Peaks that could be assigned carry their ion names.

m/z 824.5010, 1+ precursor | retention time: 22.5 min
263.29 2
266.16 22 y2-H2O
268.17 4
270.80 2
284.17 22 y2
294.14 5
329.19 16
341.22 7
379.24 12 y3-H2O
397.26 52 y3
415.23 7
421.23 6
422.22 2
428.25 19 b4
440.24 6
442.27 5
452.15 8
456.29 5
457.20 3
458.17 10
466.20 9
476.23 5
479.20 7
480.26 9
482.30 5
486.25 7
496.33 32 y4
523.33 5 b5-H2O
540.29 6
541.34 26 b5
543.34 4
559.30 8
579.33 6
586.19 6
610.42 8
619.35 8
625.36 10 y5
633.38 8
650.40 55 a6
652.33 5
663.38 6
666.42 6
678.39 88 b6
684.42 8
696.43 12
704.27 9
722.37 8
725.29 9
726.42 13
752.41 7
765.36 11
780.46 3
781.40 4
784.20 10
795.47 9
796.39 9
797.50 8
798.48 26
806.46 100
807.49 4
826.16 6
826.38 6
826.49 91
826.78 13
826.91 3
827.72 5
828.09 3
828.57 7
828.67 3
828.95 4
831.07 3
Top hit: AKEVIHK
Assignment confidence: 0.70
Close rivals: ASLGVIHK, probability 0.15

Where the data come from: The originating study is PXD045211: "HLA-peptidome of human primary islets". The sample analysed here came from Homo sapiens. Sample conditions: material: pancreatic islets; clinical group: non-diabetic donor; treatment: none (untreated); extract: HLA class I-bound peptides (W6/32 immunoprecipitation). Take into account that no protease digestion was applied to these peptides. The instrument was timsTOF SCP.